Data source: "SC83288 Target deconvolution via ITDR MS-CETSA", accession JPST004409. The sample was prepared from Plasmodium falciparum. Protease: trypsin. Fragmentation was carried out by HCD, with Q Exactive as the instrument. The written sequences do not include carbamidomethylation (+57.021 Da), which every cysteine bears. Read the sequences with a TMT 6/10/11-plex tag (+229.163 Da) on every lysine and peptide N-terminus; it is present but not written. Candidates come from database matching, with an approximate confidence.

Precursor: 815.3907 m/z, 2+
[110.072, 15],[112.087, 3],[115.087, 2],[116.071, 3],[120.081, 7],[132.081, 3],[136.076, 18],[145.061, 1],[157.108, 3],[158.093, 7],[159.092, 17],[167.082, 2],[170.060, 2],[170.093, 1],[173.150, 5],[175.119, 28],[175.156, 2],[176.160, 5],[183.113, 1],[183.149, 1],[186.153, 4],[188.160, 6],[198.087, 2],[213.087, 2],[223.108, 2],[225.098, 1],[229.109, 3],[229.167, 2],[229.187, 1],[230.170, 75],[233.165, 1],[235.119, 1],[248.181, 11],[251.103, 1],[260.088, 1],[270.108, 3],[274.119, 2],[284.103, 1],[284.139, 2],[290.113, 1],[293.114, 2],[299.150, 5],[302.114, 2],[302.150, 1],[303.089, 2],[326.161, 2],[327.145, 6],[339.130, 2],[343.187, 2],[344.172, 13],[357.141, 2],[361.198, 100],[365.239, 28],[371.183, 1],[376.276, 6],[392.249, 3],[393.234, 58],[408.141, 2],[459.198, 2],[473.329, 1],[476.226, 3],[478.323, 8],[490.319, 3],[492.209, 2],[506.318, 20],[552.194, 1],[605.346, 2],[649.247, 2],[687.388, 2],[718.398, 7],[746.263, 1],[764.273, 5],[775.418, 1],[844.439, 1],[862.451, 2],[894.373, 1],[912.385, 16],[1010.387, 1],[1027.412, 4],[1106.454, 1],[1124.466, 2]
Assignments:
175.119	y1 +R
361.198	y2 +W
476.226	y3 +D
912.385	y7
1027.412	y8 +N(+0.98)
1124.466	y9 +P
393.234	b1 +Y
506.318	b2 +L
718.398	b4 +PN(+0.98)
775.418	b5 +G
862.451	b6 +S
157.108	y1-H2O
158.093	y1-NH3
343.187	y2-H2O
344.172	y2-NH3
459.198	y3-NH3
894.373	y7-H2O
1010.387	y8-NH3
1106.454	y9-H2O
844.439	b6-H2O
365.239	a1
478.323	a2
145.061	int GS
213.087	int PN(+0.98)
223.108	int SY-CO
251.103	int SY
260.088	int N(+0.98)GS
270.108	int PN(+0.98)G
274.119	int DW-CO
293.114	int YE
302.114	int DW
357.141	int PN(+0.98)GS
408.141	int YED
649.247	int PN(+0.98)GSYE
112.087	immonium R-NH3
136.076	immonium Y
159.092	immonium W
230.170	cleaved tag
Peptide matches:
  YLPN(+0.98)GSYEDWR: 99%
Modifications: deamidation on N4 | Calculated monoisotopic mass: 1628.7674 Da | Explained intensity: 78% | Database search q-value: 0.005 | From protein: DNA-directed RNA polymerases I, II, and III subunit RPABC2, putative (PF3D7_0303300, O77315) | Residues: 136-146 | Organism: Plasmodium falciparum | Neutral mass: 1628.767 Da | Residues whose order the peaks leave open: Y7-E8